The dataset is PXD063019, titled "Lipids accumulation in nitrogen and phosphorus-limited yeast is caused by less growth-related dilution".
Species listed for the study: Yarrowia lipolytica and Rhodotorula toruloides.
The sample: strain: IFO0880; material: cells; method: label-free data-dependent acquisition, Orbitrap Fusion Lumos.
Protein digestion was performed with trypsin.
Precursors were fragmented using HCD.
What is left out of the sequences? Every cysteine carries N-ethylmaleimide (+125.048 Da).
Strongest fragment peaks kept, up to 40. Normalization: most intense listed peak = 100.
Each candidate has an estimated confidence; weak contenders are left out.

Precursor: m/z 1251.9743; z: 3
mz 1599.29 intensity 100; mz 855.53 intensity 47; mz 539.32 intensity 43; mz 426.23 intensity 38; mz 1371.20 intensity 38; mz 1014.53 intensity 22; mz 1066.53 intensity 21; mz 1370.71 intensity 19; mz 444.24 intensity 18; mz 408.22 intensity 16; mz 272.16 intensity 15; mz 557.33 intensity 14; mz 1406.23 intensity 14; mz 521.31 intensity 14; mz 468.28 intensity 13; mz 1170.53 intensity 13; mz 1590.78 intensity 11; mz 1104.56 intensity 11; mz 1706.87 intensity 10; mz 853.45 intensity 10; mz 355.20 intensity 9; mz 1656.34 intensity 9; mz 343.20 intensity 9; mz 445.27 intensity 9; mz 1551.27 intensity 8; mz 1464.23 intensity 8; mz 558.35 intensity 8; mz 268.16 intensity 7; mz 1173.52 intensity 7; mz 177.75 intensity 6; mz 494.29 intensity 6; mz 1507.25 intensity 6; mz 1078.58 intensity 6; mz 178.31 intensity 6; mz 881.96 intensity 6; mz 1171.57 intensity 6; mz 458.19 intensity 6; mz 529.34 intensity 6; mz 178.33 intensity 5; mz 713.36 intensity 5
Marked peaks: 445.27 (y4) | 558.35 (y5 +I) | 855.53 (y8 +PSL) | 853.45 (y16^2) | 881.96 (y17^2 +G) | 1078.58 (y21^2) | 1370.71 (y27^2) | 1406.23 (y28^2 +A) | 1507.25 (y30^2 +SD) | 1599.29 (y32^2 +PS) | 272.16 (b3 +SAL) | 343.20 (b4 +A) | 444.24 (b5 +T) | 557.33 (b6 +L) | 1590.78 (y32-17^2) | 426.23 (b5-18) | 539.32 (b6-18) | 529.34 (a6) | 458.19 (int(PSSDA)) | 1371.20 (y27^2 13C)
Candidate: SALATLPSSDAPSSQANKPPAGPPGPMQQDPSLILQGK
Match probability: 90%
Matched intensity: 68%
Organism: Rhodotorula toruloides
Measured neutral mass: 3752.901 Da